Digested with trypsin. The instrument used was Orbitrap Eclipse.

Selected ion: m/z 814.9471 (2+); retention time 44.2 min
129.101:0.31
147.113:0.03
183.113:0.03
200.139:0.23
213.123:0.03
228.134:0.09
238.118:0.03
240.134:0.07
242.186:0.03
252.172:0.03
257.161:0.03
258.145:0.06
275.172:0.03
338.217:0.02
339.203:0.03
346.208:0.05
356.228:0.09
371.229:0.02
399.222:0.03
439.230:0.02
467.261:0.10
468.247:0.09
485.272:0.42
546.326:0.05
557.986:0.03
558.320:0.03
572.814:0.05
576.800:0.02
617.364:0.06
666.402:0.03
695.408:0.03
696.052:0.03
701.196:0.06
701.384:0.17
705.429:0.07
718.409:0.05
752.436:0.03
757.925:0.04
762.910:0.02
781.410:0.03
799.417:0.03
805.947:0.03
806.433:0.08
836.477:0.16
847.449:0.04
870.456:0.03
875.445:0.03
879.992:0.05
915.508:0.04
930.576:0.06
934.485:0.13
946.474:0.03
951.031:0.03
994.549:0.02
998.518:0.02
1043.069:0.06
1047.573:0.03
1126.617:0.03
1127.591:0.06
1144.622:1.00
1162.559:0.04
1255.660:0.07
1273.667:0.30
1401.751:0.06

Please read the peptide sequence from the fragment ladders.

The precursor appears at m/z 814.9471 with charge 2+; its neutral mass is 1627.880 Da.

Series: y; read from: C-terminus; start: water plus a proton (19.018):
y1 147.113: +128.095 = K
y2 275.172: +128.059 = Q
y3 346.208: +71.036 = A
y5 546.326: +200.118 = a gap that fits L/I + S, or T + V (order open)
y6 617.364: +71.038 = A
y7 718.409: +101.045 = T
y8 847.449: +129.040 = E
y9 934.485: +87.036 = S
y10 1047.573: +113.088 = L/I
y11 1144.622: +97.049 = P
y12 1273.667: +129.045 = E
y13 1401.751: +128.084 = K
End of the y ladder to MH+: 227.14 = a gap that fits A + R, or L/I + N, or Q + V (order open)

b series | from N-terminus | start H+ (1.007):
b2 228.134: +227.127 = a gap that fits A + R, or L/I + N, or Q + V (order open)
b3 356.228: +128.094 = K
b4 485.272: +129.044 = E
b6 695.408: +210.136 = a gap that fits L/I + P (order open)

These singly charged ions give only part of the sequence: (227.127 Da)KEPLSETA(200.118 Da)AQK. Any L could be I.

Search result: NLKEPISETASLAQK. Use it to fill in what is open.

- NL: calculated 227.127, observed 227.127
- SL: calculated 200.116, observed 200.118
Calculated mass 1627.878 Da; observed 1627.880 Da.

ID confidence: 0.99
Peak assignments: y(1)-H2O+ at 129.10, y(1)+ at 147.11, a(2)+ at 200.14, b(2)+ at 228.13, internal-LK at 242.19, y(2)-H2O+ at 257.16, y(2)-NH3+ at 258.15, y(2)+ at 275.17, b(3)-H2O+ at 338.22, b(3)-NH3+ at 339.20, y(3)+ at 346.21, b(3)+ at 356.23, internal-LKE at 371.23, b(4)-H2O+ at 467.26, b(4)-NH3+ at 468.25, b(4)+ at 485.27, y(5)+ at 546.33, y(11)++ at 572.81, b(11)-H2O++ at 576.80, y(6)+ at 617.36, b(6)+ at 695.41, y(13)++ at 701.38, y(7)+ at 718.41, y(14)++ at 757.93, prec-H2O++ at 805.95, prec-NH3++ at 806.43, y(8)+ at 847.45, y(9)+ at 934.49, y(10)+ at 1047.57, y(11)-H2O+ at 1126.62, y(11)-NH3+ at 1127.59, y(11)+ at 1144.62, y(12)-H2O+ at 1255.66, y(12)+ at 1273.67, y(13)+ at 1401.75